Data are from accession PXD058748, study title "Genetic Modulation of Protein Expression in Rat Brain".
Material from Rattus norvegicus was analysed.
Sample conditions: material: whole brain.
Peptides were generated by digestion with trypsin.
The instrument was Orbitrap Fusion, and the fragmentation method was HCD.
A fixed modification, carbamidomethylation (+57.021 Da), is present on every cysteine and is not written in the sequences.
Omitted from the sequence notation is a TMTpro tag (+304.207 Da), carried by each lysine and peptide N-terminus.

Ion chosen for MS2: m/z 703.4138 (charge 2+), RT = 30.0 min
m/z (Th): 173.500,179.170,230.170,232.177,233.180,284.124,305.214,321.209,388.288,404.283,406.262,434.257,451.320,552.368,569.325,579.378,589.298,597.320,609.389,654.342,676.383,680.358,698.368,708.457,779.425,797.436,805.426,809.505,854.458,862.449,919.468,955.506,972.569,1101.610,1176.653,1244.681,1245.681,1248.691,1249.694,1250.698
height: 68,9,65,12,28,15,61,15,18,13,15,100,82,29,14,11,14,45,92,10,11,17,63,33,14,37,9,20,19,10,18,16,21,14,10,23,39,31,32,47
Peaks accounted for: {"b1+": 434.257, "y3+": 609.389, "y1+": 451.320, "b3+": 698.368, "intact tag": 305.214, "b2+": 597.320, "b4+": 797.436, "y4+": 708.457, "y2+": 552.368, "y6+": 972.569, "y5+": 809.505, "b5+": 854.458, "b3-H2O+": 680.358, "b6+": 955.506, "a1+": 406.262, "a2+": 569.325, "b4-H2O+": 779.425}
Best hit: EYTVGTK
P(correct): 0.99
Formula: C51[13C]14H106N10[15N]4O19 | Precursor error: +1.5 ppm | Backbone bonds with an ion: 6 of 6 | From protein: CUB and Sushi multiple domains 2 (Csmd2, A0ABK0LJ80) | Organism: Rattus norvegicus | Residues the ladder does not order: none
Likely also present: LEEEGGPGEQAQQK, 3+, precursor 703.38. Ions: y2+ 579.378, b3+ 676.383, b4+ 805.426, b5+ 862.449, b6+ 919.468